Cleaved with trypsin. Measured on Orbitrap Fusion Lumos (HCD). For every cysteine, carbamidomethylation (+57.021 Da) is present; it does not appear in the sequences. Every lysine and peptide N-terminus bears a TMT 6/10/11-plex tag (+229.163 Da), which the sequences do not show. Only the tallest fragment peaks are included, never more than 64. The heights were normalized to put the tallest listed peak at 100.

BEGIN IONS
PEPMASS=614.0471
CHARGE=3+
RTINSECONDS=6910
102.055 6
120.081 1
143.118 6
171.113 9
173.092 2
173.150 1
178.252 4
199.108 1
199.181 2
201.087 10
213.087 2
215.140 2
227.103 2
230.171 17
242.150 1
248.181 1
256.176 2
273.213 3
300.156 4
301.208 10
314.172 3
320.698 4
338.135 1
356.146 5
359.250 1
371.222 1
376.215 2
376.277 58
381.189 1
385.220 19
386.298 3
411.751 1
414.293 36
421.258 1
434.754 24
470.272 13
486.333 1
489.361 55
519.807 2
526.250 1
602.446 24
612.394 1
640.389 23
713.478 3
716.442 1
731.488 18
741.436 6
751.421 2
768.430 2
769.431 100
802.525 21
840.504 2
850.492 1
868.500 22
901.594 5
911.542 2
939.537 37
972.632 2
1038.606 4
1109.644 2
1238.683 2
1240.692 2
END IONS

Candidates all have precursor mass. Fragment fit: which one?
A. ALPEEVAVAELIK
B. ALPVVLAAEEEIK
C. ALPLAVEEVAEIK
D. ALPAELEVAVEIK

ALPEEVAVAELIK, labeled A.

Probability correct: 0.99
Fragment assignments: 769.43 b(5); 376.28 y(1); 489.36 y(2); 939.54 b(7); 414.29 b(2); 602.45 y(3); 640.39 b(4); 868.50 b(6); 802.53 y(5); 731.49 y(4); 230.17 tag ion; 301.21 b(1); 201.09 AE internal; 171.11 VA internal; 741.44 a(5); 102.06 Imm-E; 143.12 VA-28 internal; 356.15 PEE internal; 901.59 y(6); 1038.61 b(8); 300.16 EVA internal; 386.30 a(2); 713.48 y(4)-18; 314.17 AEL internal; 273.21 a(1); 840.50 a(6); 751.42 b(5)-18; 972.63 y(7); 173.09 AE-28 internal; 1238.68 b(10); 227.10 PE internal; 1109.64 b(9); 911.54 a(7); 612.39 a(4); 242.15 AVA internal; 199.11 PE-28 internal; 359.25 y(1)-17; 338.14 PEE-18 internal; 850.49 b(6)-18; 526.25 PEEVA internal